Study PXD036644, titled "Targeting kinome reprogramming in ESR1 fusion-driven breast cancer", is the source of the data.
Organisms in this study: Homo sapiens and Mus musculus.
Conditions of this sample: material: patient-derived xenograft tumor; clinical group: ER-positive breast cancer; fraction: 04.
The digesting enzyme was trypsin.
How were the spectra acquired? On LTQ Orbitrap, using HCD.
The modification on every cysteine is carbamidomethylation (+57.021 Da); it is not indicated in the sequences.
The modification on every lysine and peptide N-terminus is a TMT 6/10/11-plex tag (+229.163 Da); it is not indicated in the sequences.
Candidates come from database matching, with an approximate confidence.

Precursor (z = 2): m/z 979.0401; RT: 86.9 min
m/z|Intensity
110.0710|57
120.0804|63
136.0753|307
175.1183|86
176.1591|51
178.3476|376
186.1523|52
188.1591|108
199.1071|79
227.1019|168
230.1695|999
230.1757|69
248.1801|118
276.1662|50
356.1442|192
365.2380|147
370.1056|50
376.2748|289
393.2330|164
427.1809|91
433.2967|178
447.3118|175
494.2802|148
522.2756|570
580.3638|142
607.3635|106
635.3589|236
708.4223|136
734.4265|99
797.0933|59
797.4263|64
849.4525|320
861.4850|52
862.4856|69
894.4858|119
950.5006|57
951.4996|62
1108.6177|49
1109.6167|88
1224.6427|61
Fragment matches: immonium F at 120.0804, immonium Y at 136.0753, whole tag at 230.1695, a1 at 365.2380, y1 at 376.2748, b1 at 393.2330, y2 at 433.2967, a2 at 494.2802, b2 at 522.2756, y3 at 580.3638, a3 at 607.3635, b3 at 635.3589, y5 at 708.4223, b4 at 734.4265, b5 at 849.4525, y7 at 894.4858, b6 at 950.5006, b6 isotope at 951.4996, y9 at 1108.6177
Best candidate: YEIVDTLGEGAFGK
Assignment confidence: 0.99
Mass error: +2.4 ppm | Intensity explained: 66% | Neutral mass: 1956.066 Da | Order not shown by the fragments: G8-E9, G10-A11